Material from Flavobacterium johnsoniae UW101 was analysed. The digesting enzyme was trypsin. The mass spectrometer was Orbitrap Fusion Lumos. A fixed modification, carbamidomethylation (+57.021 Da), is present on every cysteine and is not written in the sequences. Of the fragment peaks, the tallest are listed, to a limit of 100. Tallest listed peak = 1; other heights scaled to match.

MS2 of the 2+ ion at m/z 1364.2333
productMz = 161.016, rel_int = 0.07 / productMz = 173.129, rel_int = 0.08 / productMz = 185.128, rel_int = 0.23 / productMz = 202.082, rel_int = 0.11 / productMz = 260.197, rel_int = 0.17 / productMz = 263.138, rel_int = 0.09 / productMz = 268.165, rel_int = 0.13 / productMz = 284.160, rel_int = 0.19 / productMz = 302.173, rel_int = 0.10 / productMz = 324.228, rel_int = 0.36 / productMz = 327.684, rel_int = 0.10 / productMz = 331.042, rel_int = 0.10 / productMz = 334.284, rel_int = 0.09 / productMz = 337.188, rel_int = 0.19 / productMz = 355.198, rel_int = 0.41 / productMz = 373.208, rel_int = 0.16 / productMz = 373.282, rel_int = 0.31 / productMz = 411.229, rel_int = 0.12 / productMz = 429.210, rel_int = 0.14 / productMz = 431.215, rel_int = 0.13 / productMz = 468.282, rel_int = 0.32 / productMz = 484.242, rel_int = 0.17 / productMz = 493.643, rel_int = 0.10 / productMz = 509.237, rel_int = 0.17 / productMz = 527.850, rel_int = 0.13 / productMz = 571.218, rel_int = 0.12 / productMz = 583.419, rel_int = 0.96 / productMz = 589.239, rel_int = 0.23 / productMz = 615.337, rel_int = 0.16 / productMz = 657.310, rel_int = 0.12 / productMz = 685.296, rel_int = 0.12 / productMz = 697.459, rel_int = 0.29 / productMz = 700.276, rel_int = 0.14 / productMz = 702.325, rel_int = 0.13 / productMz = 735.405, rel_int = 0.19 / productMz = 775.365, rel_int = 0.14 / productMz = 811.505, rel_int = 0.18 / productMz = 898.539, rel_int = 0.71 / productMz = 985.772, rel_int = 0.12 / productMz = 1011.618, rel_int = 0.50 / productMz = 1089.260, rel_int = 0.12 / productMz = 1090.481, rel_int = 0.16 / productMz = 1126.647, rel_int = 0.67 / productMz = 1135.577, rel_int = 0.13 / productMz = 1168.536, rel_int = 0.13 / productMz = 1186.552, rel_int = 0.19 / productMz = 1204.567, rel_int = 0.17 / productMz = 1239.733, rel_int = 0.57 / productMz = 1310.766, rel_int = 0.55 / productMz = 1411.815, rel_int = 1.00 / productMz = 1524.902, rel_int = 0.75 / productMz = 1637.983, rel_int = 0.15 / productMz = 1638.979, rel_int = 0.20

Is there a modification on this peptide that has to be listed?
No, nothing to report.

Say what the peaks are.
- 260.197: y2
- 373.282: y3
- 583.419: y5
- 697.459: y6
- 811.505: y7
- 898.539: y8
- 1011.618: y9
- 1126.647: y10
- 1239.733: y11
- 1310.766: y12
- 1411.815: y13
- 1524.902: y14
- 1637.983: y15
- 185.128: b2
- 373.208: b4
- 615.337: b6
- 775.365: b7
- 1090.481: b10
- 268.165: b3-H2O
- 355.198: b4-H2O
- 468.282: b5-H2O
- 1186.552: b11-NH3
- 202.082: SN internal
- 284.160: LTS-H2O internal
- 302.173: LTS internal
- 324.228: PLL internal
- 429.210: SNNL internal
- 431.215: TSLE internal
- 1638.979: y15 13C

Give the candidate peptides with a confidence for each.
* ALTSLECSNNLLTALDISNNPLLLK	very high

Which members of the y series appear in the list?
y2, y3, y5, y6, y7, y8, y9, y10, y11, y12, y13, y14 and y15.

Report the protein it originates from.
Secretion system C-terminal sorting domain-containing protein (Fjoh_1188, A5FKP5), residues 97 to 121.

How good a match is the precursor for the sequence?
m/z calculated: 1364.2335. Resulting error: -0.1 ppm.

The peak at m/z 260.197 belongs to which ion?
m/z: 260.197 | Ion: y2 | Description: the last 2 residues (LK), charge 1+